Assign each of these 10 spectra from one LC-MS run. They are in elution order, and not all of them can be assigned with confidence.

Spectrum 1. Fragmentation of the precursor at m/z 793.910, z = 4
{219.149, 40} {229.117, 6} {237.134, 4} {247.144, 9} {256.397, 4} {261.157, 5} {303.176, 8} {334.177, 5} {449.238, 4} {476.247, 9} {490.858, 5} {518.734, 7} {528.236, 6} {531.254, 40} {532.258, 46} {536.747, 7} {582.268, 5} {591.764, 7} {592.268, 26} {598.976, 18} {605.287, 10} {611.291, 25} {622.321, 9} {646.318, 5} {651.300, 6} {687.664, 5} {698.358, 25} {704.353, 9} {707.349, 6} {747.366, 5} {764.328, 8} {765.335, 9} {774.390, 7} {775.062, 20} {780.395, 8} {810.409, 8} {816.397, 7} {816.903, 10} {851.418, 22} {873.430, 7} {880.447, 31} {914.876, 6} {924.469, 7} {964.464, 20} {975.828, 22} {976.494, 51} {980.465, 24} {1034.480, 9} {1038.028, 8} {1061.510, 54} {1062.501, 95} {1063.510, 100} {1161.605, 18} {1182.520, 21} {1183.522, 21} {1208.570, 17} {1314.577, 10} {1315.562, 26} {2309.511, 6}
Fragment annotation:
| m/z | ion |
|---|---|
| 219.149 | a2 |
| 247.144 | b2 |
| 261.157 | y2 |
| 334.177 | b3 |
| 476.247 | y5 |
| 605.287 | y6 |
| 622.321 | b17(3+) |
| 698.358 | b19(3+) |
| 704.353 | y7 |
| 774.390 | b21(3+) |
| 851.418 | y8 |
| 873.430 | y16(2+) |
| 924.469 | b17-17(2+) |
| 975.828 | y27(3+) |
| 980.465 | y9 |
| 1038.028 | b19-18(2+) |
| 1061.510 | y10-18 |
| 1062.501 | y10-17 |
| 1063.510 | y10-17 13C |
| 1208.570 | y11 |
Interpretation: FVSSLPVKEGERPTEHAVEVEFVEGSANK at M+1
Match probability: 0.90
Order not fixed by the main ion series: F1-V2, S4-P13, T14-A17, G25-A27, N28-K29

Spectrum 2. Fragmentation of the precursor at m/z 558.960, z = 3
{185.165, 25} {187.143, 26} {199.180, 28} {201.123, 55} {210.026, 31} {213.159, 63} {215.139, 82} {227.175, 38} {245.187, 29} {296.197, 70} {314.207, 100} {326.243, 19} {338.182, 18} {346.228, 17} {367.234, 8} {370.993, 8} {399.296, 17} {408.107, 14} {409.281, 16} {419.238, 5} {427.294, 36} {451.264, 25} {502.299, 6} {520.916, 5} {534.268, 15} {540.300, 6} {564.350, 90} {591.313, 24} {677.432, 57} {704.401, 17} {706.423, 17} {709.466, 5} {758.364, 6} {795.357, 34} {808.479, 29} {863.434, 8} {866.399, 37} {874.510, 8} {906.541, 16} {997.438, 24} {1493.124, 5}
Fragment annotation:
| m/z | ion |
|---|---|
| 296.197 | int(LLS-18) |
| 314.207 | int(LLS) |
| 338.182 | y2 |
| 346.228 | b3-18 |
| 451.264 | b4 |
| 564.350 | y4 |
| 677.432 | y5 |
| 795.357 | b8 |
| 808.479 | y6 |
| 866.399 | b9 |
| 997.438 | b10 |
Interpretation: HLLSGGDDAMILIYR at M+1
Match probability: 0.90
Order not fixed by the main ion series: H1-S4, G5-D8, Y14-R15

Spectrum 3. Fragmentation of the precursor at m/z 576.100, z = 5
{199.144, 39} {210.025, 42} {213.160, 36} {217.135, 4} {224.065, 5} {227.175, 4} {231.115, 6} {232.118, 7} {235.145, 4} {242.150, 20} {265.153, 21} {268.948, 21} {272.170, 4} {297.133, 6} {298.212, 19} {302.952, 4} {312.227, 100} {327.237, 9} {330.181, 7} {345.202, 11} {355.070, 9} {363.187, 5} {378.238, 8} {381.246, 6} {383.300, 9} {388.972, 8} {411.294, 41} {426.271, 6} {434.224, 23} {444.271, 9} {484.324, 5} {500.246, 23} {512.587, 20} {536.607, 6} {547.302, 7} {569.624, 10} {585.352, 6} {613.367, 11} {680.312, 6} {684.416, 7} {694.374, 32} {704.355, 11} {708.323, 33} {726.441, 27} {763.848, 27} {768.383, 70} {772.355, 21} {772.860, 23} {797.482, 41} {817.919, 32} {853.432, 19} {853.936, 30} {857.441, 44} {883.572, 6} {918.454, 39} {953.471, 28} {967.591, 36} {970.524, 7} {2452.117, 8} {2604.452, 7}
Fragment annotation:
| m/z | ion |
|---|---|
| 242.150 | int(ALG) |
| 265.153 | y5-18(2+) |
| 363.187 | y3 |
| 434.224 | y4 |
| 512.587 | b15(3+) |
| 547.302 | y5 |
| 694.374 | y6 |
| 768.383 | b15(2+) |
| 817.919 | b16(2+) |
| 853.432 | b17(2+) |
| 853.936 | b17(2+) 13C |
| 857.441 | y7 |
| 953.471 | b19(2+) |
| 970.524 | y8 |
Interpretation: SKTTHALGRPGDANEVAEAIYFLASEK at M+1
Match probability: 0.90
Order not fixed by the main ion series: S1-E15, E18-A19, S25-K27

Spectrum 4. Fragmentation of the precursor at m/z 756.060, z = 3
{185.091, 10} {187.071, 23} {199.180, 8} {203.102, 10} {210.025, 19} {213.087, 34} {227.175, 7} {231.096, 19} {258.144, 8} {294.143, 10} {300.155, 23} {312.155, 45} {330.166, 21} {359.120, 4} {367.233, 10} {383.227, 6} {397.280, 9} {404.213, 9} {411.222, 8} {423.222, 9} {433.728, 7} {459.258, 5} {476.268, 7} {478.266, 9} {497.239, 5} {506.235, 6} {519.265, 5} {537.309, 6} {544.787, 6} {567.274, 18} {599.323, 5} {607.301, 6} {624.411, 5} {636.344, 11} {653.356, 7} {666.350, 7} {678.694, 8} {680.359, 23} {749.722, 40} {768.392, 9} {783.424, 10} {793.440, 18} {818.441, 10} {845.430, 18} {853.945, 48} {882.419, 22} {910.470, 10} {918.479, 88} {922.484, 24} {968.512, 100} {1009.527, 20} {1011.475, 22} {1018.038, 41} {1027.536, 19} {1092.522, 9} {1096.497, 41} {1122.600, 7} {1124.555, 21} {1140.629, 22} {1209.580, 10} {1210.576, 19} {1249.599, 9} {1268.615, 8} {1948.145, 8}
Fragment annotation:
| m/z | ion |
|---|---|
| 199.180 | int(IL-28) |
| 203.102 | a2 |
| 213.087 | b2-18 |
| 227.175 | int(IL) |
| 231.096 | b2 |
| 258.144 | y2-17 |
| 300.155 | int(VEA) |
| 312.155 | b3-18 |
| 330.166 | b3 |
| 359.120 | int(END) |
| 411.222 | b4-18 |
| 497.239 | y8-18(2+) |
| 506.235 | y8(2+) |
| 636.344 | y5-17 |
| 653.356 | y5 |
| 678.694 | y17(3+) |
| 749.722 | prec-17(3+) |
| 768.392 | y6 |
| 818.441 | y13(2+) |
| 845.430 | y14-17(2+) |
| 853.945 | y14(2+) |
| 882.419 | y7 |
| 918.479 | y15(2+) |
| 1009.527 | b9-18 |
| 1011.475 | y8 |
| 1027.536 | b9 |
| 1122.600 | b10-18 |
| 1124.555 | y9 |
| 1140.629 | b10 |
Interpretation: ETVVEALREILENDSYKQK at M+2
Match probability: 0.99
Order not fixed by the main ion series: E1-T2, L7-E9, S15-K19

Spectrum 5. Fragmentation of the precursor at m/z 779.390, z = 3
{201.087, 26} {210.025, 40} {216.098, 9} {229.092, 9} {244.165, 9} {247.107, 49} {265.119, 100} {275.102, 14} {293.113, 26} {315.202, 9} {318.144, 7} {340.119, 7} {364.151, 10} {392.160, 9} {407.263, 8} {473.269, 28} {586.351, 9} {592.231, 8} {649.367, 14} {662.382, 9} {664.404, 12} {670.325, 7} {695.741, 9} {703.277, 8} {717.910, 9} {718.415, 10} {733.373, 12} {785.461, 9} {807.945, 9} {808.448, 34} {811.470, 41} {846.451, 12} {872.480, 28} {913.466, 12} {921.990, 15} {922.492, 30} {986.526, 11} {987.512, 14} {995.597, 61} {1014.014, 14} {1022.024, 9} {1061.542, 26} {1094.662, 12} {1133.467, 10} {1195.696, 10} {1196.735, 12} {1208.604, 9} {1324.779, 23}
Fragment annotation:
| m/z | ion |
|---|---|
| 201.087 | int(AE) |
| 229.092 | int(NN) |
| 265.119 | a2 |
| 275.102 | b2-18 |
| 293.113 | b2 |
| 364.151 | b3 |
| 407.263 | y3 |
| 662.382 | y11(2+) |
| 664.404 | y5 |
| 703.277 | b6-18 |
| 717.910 | y12-17(2+) |
| 718.415 | y12-17(2+) 13C |
| 807.945 | y13(2+) |
| 808.448 | y13(2+) 13C |
| 811.470 | y6 |
| 913.466 | y15-17(2+) |
| 921.990 | y15(2+) |
| 922.492 | y15(2+) 13C |
| 986.526 | y16(2+) |
| 995.597 | y8 |
| 1022.024 | y17(2+) |
| 1094.662 | y9 |
| 1195.696 | y10 |
Interpretation: EYAENNYQQTVAIFKEFLK at M+1
Match probability: 0.98
Order not fixed by the main ion series: E1-Y2, Y7-Q8, A12-I13, K15-E16, F17-K19

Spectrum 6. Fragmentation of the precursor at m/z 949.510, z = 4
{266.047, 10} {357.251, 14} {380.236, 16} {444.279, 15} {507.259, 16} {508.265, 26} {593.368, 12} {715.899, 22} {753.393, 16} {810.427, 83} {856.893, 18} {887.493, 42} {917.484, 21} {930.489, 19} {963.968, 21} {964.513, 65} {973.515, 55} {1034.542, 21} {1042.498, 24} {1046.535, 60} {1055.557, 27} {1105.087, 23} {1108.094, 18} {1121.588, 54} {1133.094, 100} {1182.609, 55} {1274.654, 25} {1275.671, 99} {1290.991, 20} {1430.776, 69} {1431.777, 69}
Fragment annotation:
| m/z | ion |
|---|---|
| 357.251 | y3 |
| 444.279 | y4 |
| 715.899 | y13(2+) |
| 887.493 | y8 |
| 930.489 | b17(2+) |
| 1034.542 | y9 |
| 1046.535 | b19-18(2+) |
| 1055.557 | b19(2+) |
| 1105.087 | b20(2+) |
| 1121.588 | y10 |
| 1430.776 | y13 |
| 1431.777 | y13 13C |
Interpretation: LLVISDPRIDHQ[Deamidated]AVTEASYVGVPVISFVNTESPLK
Match probability: 0.40
Close rivals: LLVISDPRIDHQAVTEASYVGVPVISFVNTESPLK at M+1 (0.35)

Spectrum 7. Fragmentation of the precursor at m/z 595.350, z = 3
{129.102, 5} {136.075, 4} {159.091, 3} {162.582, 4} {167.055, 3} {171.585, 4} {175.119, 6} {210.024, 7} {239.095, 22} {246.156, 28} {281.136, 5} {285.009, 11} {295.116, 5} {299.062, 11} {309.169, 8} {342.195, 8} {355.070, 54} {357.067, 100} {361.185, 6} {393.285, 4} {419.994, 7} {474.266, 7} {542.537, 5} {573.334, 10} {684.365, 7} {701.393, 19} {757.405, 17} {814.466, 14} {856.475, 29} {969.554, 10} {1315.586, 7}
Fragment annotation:
| m/z | ion |
|---|---|
| 175.119 | y1 |
| 246.156 | y2 |
| 342.195 | y6-18(2+) |
| 361.185 | y3 |
| 474.266 | y4 |
| 573.334 | y5 |
| 684.365 | y6-17 |
| 701.393 | y6 |
| 757.405 | b7 |
| 856.475 | b8 |
| 969.554 | b9 |
Interpretation: KTVEIADVIIQVLDAR at M+1
Match probability: 0.99
Order not fixed by the main ion series: K1-D7

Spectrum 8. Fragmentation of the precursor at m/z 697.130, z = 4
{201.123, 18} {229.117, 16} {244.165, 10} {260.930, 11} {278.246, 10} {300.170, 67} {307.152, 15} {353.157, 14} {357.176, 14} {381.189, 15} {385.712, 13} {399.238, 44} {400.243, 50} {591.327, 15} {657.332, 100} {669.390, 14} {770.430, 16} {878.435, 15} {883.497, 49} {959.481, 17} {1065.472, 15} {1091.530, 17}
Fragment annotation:
| m/z | ion |
|---|---|
| 201.123 | a2 |
| 229.117 | b2 |
| 357.176 | int(NLE) |
| 385.712 | y6(2+) |
| 657.332 | y5 |
| 883.497 | y7 |
| 959.481 | b9-18 |
| 1091.530 | b10 |
Interpretation: LDSLKFDGTNLEVLDQLLLPHEFK at M+1
Match probability: 0.60

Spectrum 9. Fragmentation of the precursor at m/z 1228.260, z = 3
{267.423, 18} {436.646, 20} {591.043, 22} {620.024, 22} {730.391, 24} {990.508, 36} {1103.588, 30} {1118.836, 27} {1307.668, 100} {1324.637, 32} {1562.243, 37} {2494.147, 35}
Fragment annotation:
| m/z | ion |
|---|---|
| 990.508 | y8 |
| 1103.588 | y9 |
| 1307.668 | y11 |
Interpretation: KYPNSPVFVFSDGTANDDFTTAGFLMEQIVNTR at M+1
Match probability: 0.45
Close rivals: KYPN[Deamidated]SPVFVFSDGTANDDFTTAGFLMEQIVNTR (0.05); KYPNSPVFVFSDGTAN[Deamidated]DDFTTAGFLMEQIVNTR (0.05)

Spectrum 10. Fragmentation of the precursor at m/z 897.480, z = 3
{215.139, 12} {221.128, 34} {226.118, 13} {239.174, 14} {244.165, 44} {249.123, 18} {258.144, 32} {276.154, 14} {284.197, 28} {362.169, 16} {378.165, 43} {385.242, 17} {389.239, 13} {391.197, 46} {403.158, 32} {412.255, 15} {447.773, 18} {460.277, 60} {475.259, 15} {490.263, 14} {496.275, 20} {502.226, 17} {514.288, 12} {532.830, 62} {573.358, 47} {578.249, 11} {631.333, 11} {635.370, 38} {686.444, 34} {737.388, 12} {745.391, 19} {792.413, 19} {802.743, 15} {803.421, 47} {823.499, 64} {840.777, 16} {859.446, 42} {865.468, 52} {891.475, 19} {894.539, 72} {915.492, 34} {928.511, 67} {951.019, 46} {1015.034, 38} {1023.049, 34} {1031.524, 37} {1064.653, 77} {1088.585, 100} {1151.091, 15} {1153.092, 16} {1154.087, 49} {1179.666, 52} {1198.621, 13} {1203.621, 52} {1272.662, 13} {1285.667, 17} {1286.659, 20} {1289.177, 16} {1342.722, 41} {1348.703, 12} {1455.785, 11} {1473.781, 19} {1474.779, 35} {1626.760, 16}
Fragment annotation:
| m/z | ion |
|---|---|
| 215.139 | int(LT) |
| 258.144 | y2-18 |
| 276.154 | y2 |
| 284.197 | b3 |
| 378.165 | int(TEF) |
| 385.242 | b4 |
| 389.239 | y3 |
| 412.255 | y7(2+) |
| 447.773 | y8(2+) |
| 460.277 | y4 |
| 496.275 | b5-18 |
| 514.288 | b5 |
| 532.830 | y10(2+) |
| 573.358 | y5 |
| 686.444 | y6 |
| 737.388 | y13(2+) |
| 792.413 | y14-18(2+) |
| 823.499 | y7 |
| 859.446 | y23(3+) |
| 865.468 | y15(2+) |
| 891.475 | prec-17(3+) |
| 894.539 | y8 |
| 1015.034 | y18(2+) |
| 1064.653 | y10 |
| 1088.585 | b10 |
| 1151.091 | b21(2+) |
| 1153.092 | y20(2+) |
| 1179.666 | y11 |
| 1198.621 | b22-18(2+) |
| 1203.621 | y21(2+) |
| 1342.722 | y12 |
| 1455.785 | y13-18 |
| 1473.781 | y13 |
| 1474.779 | y13 13C |
Interpretation: LGLTEFEAVKQMYDGIAHLIALEK at M+1
Match probability: 0.99
Order not fixed by the main ion series: G2-L3, E7-V9, G15-I16, E23-K24

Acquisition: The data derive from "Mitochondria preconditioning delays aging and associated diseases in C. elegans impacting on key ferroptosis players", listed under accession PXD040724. The sample derives from Caenorhabditis elegans. Sample conditions: material: whole worms; extract: tryptic digest of worm lysate. The proteins were cleaved with trypsin. MS instrument: Q Exactive.